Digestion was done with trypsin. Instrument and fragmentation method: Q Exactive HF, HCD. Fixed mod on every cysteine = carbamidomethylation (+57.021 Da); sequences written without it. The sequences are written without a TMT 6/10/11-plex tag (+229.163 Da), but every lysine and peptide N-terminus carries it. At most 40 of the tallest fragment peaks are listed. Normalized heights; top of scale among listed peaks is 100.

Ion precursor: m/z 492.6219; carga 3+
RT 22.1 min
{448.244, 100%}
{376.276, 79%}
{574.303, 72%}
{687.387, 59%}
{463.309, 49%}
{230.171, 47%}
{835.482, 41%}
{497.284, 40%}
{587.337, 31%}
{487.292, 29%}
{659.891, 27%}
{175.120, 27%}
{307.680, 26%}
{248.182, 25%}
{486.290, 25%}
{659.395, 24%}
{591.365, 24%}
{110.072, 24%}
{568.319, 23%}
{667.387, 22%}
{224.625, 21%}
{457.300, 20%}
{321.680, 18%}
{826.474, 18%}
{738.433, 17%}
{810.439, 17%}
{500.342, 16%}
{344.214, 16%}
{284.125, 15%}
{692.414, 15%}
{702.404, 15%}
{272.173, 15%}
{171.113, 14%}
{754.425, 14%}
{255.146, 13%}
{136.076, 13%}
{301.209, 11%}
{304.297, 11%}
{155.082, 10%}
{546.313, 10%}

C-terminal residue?
K (lysine).

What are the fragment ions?
* 376.276 = y1
* 463.309 = y2
* 591.365 = y3
* 692.414 = y4
* 574.303 = b3
* 687.387 = b4
* 546.313 = a3
* 659.395 = a4
* 230.171 = tag ion

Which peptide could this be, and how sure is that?
1. QSELPTQSK | near certain, 99%

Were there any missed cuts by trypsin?
Count: 0.

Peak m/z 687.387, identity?
The peak at m/z 687.387 comes from b4, that is, the first 4 residues (QSEL), charge 1+.